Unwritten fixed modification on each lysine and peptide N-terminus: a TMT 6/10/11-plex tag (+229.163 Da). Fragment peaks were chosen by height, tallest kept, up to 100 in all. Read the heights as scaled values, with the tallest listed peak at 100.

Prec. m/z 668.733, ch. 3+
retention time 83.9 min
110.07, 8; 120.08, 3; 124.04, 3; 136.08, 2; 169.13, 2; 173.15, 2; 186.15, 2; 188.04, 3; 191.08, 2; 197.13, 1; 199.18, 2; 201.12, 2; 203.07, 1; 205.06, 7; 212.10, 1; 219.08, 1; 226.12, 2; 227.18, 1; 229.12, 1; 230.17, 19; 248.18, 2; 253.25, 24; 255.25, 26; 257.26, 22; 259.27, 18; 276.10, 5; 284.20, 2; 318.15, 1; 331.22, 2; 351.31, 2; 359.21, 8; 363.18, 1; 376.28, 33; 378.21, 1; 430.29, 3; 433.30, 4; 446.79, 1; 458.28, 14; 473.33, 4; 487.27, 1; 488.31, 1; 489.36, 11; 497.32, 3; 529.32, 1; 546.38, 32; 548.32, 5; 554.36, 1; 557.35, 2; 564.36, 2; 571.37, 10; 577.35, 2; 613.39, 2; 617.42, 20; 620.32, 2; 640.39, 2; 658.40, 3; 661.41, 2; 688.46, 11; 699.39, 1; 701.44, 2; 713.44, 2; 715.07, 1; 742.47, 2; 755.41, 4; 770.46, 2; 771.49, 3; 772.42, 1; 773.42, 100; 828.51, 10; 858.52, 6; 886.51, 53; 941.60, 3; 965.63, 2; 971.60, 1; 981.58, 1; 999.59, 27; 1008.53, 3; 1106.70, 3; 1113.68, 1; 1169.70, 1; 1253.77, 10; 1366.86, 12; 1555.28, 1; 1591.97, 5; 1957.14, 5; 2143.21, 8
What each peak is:
- M(ox)A-CO internal, 191.08
- IL-CO internal, 199.18
- LS internal, 201.12
- SD internal, 203.07
- GM(ox) internal, 205.06
- M(ox)A internal, 219.08
- IL internal, 227.18
- DI internal, 229.12
- cleaved tag, 230.17
- GM(ox)A internal, 276.10
- LLG internal, 284.20
- LGM(ox) internal, 318.15
- a1, 331.22
- b1, 359.21
- y1, 376.28
- a2, 430.29
- b2, 458.28
- y2, 489.36
- y3, 546.38
- b3, 571.37
- y4, 617.42
- b4-H2O, 640.39
- b4, 658.40
- y5, 688.46
- b5-H2O, 755.41
- y6-CH4SO, 771.49
- b5, 773.42
- y7-CH4SO, 828.51
- a6, 858.52
- b6, 886.51
- y8-CH4SO, 941.60
- a7, 971.60
- b7-H2O, 981.58
- b7, 999.59
- b9, 1169.70
ID: EVLSDILLGM(ox)AAGLK - very strong
Elemental formula: C84[13C]8H160N18[15N]2O26S | Calculated monoisotopic mass: 2003.1742 Da | Intensity explained: 65% | Bond coverage: 13 of 14 | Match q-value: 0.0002 | Stretches of unproven order: L8-G9

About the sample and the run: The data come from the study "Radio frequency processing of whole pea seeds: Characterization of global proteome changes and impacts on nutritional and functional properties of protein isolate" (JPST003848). The analysed material came from Lathyrus oleraceus subsp. oleraceus. Experimental condition: material: seed protein isolate. Proteolysis was carried out with trypsin. Measured on Q Exactive.